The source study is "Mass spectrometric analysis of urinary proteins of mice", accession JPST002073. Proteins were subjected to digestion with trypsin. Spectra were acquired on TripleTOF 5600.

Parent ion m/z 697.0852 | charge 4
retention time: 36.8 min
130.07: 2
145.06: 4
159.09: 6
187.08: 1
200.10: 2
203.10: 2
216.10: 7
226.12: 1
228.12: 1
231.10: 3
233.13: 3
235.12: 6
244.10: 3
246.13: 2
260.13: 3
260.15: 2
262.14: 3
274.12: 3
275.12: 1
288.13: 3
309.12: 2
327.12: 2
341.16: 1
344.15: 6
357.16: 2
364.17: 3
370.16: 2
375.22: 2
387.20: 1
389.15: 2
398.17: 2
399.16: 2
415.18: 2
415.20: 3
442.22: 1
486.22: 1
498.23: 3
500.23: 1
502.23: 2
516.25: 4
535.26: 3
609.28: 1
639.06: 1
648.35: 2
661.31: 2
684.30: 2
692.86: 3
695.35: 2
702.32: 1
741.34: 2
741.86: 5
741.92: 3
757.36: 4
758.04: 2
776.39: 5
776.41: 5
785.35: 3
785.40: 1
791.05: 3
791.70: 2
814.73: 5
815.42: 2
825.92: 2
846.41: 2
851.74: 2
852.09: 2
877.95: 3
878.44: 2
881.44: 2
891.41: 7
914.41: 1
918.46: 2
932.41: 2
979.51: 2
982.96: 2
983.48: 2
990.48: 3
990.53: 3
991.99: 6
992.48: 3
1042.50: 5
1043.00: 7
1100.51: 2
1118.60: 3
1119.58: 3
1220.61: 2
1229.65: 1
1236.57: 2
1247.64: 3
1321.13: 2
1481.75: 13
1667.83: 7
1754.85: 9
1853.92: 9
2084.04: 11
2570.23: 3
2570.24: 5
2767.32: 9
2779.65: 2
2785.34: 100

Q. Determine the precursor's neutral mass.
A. Applying (m/z − 1.00728) × 4 yields 2784.312 Da.

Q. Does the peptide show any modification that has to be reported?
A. Yes, it bears carbamidomethylation on C22.

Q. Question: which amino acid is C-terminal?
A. That is lysine (K).

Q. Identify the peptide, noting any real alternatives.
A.
* SGAQATWTEVSWPHEKVDGALC[Carbamidomethyl]LDK 0.99

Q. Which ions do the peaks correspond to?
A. 2785.34 -> prec, 1481.75 -> y13, 2084.04 -> y18, 1754.85 -> y15, 1853.92 -> y16, 1043.00 -> y18²⁺ isotope, 1667.83 -> y14, 891.41 -> y8, 216.10 -> b3, 159.09 -> W immonium, 991.99 -> y17²⁺, 344.15 -> b4, 814.73 -> y21³⁺, 776.41 -> y7, 1042.50 -> y18²⁺, 145.06 -> b2, 757.36 -> y19³⁺, 1247.64 -> y11, 415.20 -> b5, 535.26 -> y4, 692.86 -> y12²⁺, 785.35 -> b8-H2O, 2570.23 -> y22, 498.23 -> b6-H2O, 791.05 -> y20³⁺, 990.48 -> y9, 1118.60 -> y10, 262.14 -> y2, 398.17 -> b5-NH3, 375.22 -> y3, 1321.13 -> y23²⁺, 695.35 -> y18³⁺, 932.41 -> b9, 327.12 -> b4-NH3, 684.30 -> b7-H2O, 982.96 -> y17-H2O²⁺, 648.35 -> y5, 983.48 -> y17-NH3²⁺, 389.15 -> C[Carbamidomethyl]LD internal, 502.23 -> EVSW internal, 918.46 -> y16-H2O²⁺, 1100.51 -> b11-H2O, 702.32 -> b7, 914.41 -> b9-H2O

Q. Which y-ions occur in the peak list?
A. y2, y3, y4, y5, y7, y8, y9, y10, y11, y12, y13, y14, y15, y16, y17, y18, y19, y20, y21, y22 and y23.

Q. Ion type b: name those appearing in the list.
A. b2, b3, b4, b5, b7 and b9.

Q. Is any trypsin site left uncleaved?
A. The count is 1, after K16.